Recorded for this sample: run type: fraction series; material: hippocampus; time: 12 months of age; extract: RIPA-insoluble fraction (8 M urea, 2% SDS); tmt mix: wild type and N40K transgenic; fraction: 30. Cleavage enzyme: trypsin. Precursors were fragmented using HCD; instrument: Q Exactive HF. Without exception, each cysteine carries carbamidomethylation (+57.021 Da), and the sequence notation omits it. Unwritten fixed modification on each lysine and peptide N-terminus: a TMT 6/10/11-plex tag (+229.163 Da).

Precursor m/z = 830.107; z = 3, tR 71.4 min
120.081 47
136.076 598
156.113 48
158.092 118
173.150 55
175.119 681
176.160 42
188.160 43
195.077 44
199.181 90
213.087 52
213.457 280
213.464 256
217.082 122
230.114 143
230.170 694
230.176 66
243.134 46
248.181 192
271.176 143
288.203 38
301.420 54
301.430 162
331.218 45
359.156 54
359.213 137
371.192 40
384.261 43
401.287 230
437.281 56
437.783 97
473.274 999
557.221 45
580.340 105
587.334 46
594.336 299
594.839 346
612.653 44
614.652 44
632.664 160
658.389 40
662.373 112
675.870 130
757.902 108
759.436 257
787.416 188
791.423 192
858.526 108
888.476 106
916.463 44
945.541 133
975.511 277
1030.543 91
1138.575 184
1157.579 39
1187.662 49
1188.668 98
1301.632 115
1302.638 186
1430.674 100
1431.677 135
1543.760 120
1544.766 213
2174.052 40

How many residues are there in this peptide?
Number of residues: 16.

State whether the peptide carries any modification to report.
Modifications to report: none.

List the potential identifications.
1. EKNDIEYYSETQELLR (confidence 99%)

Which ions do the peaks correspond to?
[(175.119, "y1"), (288.203, "y2"), (401.287, "y3"), (658.389, "y5"), (759.436, "y6"), (888.476, "y7"), (975.511, "y8"), (1138.575, "y9"), (1301.632, "y10"), (1430.674, "y11"), (1543.760, "y12"), (359.213, "b1"), (945.541, "b4"), (473.274, "b4++"), (1187.662, "b6"), (594.336, "b6++"), (675.870, "b7++"), (158.092, "y1-NH3"), (271.176, "y2-NH3"), (384.261, "y3-NH3"), (331.218, "a1"), (217.082, "SE internal"), (230.114, "TQ internal"), (243.134, "IE internal"), (359.156, "ETQ internal"), (371.192, "QEL internal"), (587.334, "KND internal"), (136.076, "Imm-Y"), (230.170, "intact tag"), (594.839, "b6++ isotope"), (1431.677, "y11 isotope"), (1544.766, "y12 isotope")]

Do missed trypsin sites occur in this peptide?
1 (after K2).

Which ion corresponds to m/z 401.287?
m/z: 401.287 | Ion: y3 | Description: the last 3 residues (LLR), charge 1+